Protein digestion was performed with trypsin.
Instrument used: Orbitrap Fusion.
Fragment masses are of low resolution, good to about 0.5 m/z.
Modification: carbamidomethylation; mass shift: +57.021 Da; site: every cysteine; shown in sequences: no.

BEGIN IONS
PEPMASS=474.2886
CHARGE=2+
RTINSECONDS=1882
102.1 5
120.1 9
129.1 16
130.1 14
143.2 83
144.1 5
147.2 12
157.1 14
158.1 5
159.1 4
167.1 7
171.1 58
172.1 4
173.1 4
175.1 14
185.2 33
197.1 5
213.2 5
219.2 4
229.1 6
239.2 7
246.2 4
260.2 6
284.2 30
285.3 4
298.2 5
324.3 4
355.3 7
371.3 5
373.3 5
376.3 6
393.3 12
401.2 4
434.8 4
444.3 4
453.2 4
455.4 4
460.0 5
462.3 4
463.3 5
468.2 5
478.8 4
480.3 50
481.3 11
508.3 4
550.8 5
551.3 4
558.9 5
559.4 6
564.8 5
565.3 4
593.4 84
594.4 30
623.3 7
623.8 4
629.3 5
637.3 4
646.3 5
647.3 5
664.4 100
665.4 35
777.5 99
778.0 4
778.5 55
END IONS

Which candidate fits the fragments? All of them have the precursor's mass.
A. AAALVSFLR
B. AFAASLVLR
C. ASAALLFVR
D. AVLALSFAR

AVLALSFAR, labeled D. b and y ions with a match: 2 for A, 2 for B, 4 for C and 11 for D.

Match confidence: 99%
Fragment annotation: y6+ (664.4) | y7+ (777.5) | y5+ (593.4) | a2+ (143.2) | b2+ (171.1) | y4+ (480.3) | y6+ isotope (665.4) | b3+ (284.2) | y5+ isotope (594.4) | y1-H2O+ (157.1) | y1+ (175.1) | y3+ (393.3) | y4+ isotope (481.3) | imm. F (120.1) | b4+ (355.3) | y2-NH3+ (229.1) | y3-NH3+ (376.3) | y4-NH3+ (463.3) | y6-H2O+ (646.3) | y2+ (246.2) | y4-H2O+ (462.3)